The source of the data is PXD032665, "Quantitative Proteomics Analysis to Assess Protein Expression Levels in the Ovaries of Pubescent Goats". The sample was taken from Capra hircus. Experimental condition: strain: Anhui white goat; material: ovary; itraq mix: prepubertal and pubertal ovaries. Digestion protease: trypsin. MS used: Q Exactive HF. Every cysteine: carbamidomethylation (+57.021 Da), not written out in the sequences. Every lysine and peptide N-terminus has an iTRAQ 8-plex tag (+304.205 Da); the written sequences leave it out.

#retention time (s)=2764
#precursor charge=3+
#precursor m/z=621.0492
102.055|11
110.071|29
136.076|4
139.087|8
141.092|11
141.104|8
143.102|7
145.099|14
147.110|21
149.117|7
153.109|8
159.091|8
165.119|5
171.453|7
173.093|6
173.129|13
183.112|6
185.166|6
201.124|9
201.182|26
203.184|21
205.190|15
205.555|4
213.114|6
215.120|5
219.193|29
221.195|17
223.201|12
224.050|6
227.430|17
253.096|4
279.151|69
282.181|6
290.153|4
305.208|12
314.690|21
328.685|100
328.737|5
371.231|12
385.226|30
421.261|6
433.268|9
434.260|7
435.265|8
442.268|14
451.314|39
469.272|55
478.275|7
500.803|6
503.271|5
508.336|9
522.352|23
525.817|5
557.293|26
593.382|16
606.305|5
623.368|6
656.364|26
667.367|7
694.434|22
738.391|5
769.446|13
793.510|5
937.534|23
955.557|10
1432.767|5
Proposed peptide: HDVIVSIVTAAK 99%
Modifications: only the fixed ones
Mass error: -2.0 ppm
Share of listed intensity explained: 53%
Bonds covered: 10 of 11
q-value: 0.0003
Protein match: PDS5 cohesin associated factor B (PDS5B, A0A452DTN3)
Neutral mass: 1860.126 Da
Explained peaks:
mz,ion
110.071,immonium H
279.151,b2++
305.208,intact tag
328.685,b3++
385.226,b4++
442.268,b1
451.314,y1
469.272,b6-H2O++
478.275,b6++
522.352,y2
525.817,b7-H2O++
557.293,b2
593.382,y3
656.364,b3
694.434,y4
769.446,b4
793.510,y5
937.534,b6-H2O